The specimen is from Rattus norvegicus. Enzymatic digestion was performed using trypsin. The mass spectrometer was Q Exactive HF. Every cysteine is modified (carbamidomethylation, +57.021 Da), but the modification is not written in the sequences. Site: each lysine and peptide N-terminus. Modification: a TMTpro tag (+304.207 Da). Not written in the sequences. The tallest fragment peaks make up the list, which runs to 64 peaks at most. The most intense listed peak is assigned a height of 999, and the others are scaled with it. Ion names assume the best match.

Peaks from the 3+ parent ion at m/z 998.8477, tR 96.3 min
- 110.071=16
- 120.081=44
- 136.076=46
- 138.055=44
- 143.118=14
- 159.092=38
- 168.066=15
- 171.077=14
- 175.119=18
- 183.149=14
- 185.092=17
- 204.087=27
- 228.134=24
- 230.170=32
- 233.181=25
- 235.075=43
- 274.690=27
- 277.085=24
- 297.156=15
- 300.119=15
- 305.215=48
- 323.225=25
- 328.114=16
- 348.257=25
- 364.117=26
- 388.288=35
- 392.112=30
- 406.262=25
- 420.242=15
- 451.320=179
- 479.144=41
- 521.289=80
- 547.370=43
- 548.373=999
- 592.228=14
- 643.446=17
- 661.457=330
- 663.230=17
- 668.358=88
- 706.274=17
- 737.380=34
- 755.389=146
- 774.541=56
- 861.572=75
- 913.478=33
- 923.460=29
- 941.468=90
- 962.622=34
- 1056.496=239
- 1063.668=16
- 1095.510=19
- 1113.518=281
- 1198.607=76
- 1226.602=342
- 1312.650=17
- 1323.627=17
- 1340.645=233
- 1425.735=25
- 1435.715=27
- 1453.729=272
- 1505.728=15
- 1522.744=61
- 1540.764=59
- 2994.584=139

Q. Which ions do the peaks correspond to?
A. 120.081 is imm. F, 159.092 is imm. W, 228.134 is int. IN, 235.075 is int. SM[Oxidation], 274.690 is y2++, 277.085 is int. M[Oxidation]E, 305.215 is intact tag, 364.117 is int. SM[Oxidation]E, 392.112 is int. M[Oxidation]ED, 406.262 is b1, 451.320 is y1, 479.144 is int. SM[Oxidation]ED, 521.289 is b2, 548.373 is y2, 643.446 is y3-H2O, 661.457 is y3, 668.358 is b3, 737.380 is b4-H2O, 755.389 is b4, 774.541 is y4, 861.572 is y5, 913.478 is a5, 923.460 is b5-H2O, 941.468 is b5, 962.622 is y6, 1056.496 is b6, 1063.668 is y7, 1095.510 is b7-H2O, 1113.518 is b7, 1198.607 is a8, 1226.602 is b8, 1312.650 is a9, 1323.627 is b9-NH3, 1340.645 is b9, 1425.735 is a10, 1435.715 is b10-H2O, 1453.729 is b10, 1522.744 is b11-H2O, 1540.764 is b11

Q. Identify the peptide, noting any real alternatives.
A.
1. TDFSWDGINLSM[Oxidation]EDTTSILPK, probability 99%

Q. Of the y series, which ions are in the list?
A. y1, y2, y3, y4, y5, y6 and y7.

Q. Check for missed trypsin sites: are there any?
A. Missed sites: 0.